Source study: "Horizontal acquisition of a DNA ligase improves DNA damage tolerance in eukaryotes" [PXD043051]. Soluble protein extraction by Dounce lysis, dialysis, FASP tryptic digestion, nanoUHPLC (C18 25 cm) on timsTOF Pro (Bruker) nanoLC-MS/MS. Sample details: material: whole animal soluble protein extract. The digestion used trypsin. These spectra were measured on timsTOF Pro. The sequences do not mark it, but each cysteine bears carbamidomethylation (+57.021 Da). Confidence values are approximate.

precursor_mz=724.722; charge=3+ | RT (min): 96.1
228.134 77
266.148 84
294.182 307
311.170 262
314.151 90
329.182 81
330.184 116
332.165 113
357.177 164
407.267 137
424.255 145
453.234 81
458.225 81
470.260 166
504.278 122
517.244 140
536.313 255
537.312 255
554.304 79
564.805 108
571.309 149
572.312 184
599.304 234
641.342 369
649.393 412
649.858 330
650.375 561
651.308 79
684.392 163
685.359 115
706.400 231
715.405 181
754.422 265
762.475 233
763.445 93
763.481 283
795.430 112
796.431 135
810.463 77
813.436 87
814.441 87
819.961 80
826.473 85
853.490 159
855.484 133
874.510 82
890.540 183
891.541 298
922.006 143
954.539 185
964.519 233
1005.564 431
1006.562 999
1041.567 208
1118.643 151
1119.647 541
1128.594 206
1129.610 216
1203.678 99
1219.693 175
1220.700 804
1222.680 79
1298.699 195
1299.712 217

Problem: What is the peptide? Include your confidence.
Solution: MISMANLLGLSSTVIHSIER
P(correct): 0.99

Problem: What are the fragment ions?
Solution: y4 at 504.278 | y5 +H at 641.342 | y6 +I at 754.422 | y7 +V at 853.490 | y8 +T at 954.539 | y9 +S at 1041.567 | y10 +S at 1128.594 | y10++ at 564.805 | y12 +GL at 1298.699 | y12++ at 649.858 | y13++ +L at 706.400 | y15++ +NL at 819.961 | y16++ +A at 855.484 | y18++ +SM at 964.519 | b3 +MIS at 332.165 | b3-H2O at 314.151 | y12 M+1 at 1299.712

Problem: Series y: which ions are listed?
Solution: y4, y5, y6, y7, y8, y9, y10, y12, y13, y15, y16 and y18.

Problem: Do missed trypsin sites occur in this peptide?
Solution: Zero.